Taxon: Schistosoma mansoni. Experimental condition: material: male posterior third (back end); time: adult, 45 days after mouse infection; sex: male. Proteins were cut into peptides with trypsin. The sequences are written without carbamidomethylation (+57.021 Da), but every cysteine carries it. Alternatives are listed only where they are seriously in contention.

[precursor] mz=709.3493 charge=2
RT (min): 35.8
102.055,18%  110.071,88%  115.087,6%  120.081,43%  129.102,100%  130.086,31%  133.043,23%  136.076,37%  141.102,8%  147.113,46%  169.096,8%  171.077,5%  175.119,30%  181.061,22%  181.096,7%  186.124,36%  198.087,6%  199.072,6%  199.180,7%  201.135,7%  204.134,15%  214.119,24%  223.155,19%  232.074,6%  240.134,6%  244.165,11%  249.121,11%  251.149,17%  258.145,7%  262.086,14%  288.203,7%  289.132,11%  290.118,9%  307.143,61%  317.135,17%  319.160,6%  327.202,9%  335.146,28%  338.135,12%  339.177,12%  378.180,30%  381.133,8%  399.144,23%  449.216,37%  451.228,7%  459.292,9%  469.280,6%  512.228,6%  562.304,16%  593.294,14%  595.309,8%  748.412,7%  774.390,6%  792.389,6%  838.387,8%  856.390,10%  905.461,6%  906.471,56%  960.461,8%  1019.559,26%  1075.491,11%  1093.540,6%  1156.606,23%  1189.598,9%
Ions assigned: 110.071 [immonium H], 129.102 [y1-H2O], 130.086 [y1-NH3], 133.043 [immonium C(cam)], 147.113 [y1], 198.087 [b2-CH4SO], 223.155 [int(HL-CO)], 232.074 [int(AC)], 251.149 [int(HL)], 262.086 [b2], 289.132 [y2-H2O], 290.118 [y2-NH3], 307.143 [y2], 335.146 [b3-CH4SO], 378.180 [y3], 381.133 [b3-H2O], 399.144 [b3], 449.216 [y4], 512.228 [b4], 562.304 [y5], 838.387 [b8-H2O], 856.390 [b8], 906.471 [y9], 1019.559 [y10], 1093.540 [b11-H2O], 1156.606 [y11]
Peptide call: NM[Oxidation]HLGTSVIAACK (confidence 0.99)
Modifications: oxidation on M2
Molecular formula: C58H100N18O19S2
Monoisotopic mass: 1416.6854 Da
Error: -0.9 ppm
Bond coverage: 8 of 12
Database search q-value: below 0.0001
Observed mass: 1416.684 Da
Order taken from the database: N1-M2, G5-V8